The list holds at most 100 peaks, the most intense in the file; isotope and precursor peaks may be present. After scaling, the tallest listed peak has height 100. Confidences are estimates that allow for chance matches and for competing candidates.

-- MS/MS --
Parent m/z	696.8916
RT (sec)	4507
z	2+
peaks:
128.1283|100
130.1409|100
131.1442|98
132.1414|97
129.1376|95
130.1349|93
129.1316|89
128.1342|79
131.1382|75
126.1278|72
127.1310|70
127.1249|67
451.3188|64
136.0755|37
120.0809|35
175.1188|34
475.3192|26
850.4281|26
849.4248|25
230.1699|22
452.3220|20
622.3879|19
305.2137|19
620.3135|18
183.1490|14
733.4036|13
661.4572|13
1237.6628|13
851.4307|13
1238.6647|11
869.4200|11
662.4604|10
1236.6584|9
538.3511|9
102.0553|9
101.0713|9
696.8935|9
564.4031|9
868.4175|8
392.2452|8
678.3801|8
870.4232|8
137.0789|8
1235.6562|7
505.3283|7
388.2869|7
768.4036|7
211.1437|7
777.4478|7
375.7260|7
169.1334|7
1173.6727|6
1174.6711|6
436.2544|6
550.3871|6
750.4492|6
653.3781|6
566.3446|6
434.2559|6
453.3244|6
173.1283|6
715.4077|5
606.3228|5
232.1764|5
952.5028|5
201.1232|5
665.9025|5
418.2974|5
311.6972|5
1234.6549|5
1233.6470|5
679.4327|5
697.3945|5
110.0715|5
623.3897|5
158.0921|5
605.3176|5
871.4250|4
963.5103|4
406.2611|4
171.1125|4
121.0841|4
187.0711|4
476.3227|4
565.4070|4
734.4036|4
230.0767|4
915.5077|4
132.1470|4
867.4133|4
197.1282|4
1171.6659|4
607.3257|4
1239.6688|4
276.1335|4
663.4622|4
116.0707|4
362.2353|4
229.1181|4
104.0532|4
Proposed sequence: [TMTpro]-MIEVVLNDR (90%)
Modified residues: a TMTpro tag on the N-terminus
Formula: C54[13C]7H106N14[15N]2O18S
Calculated monoisotopic mass: 1391.7767 Da
Precursor error: -5.8 ppm
Share of listed intensity explained: 62%
Observed mass: 1391.769 Da
Order not fixed by the main ion series: I2-E3, V5-D8
Fragment matches: y1 (175.1188) | y6 (715.4077) | b1 (436.2544) | b3 (678.3801) | b4 (777.4478) | y1-NH3 (158.0921) | precursor++ (696.8935) | immonium E (102.0553) | immonium M (104.0532) | cleaved tag (305.2137) | tag reporter (126.1278) | tag reporter (127.1249) | tag reporter (127.1310) | tag reporter (128.1283) | tag reporter (128.1342) | tag reporter (129.1316) | tag reporter (129.1376) | tag reporter (130.1349) | tag reporter (130.1409) | tag reporter (131.1382) | tag reporter (131.1442) | tag reporter (132.1414) | tag reporter (132.1470) | precursor++ 13C (697.3945)

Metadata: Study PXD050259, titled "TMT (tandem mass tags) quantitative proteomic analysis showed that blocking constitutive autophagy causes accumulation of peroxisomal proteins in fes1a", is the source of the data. Sampled organism(s): Arabidopsis thaliana. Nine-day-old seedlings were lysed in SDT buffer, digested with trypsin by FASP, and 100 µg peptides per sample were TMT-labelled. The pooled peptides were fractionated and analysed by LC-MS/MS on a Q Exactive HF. Recorded for this sample: material: seedlings; medium: MS solid medium. The proteins underwent trypsin digestion. Acquisition: HCD on Q Exactive HF.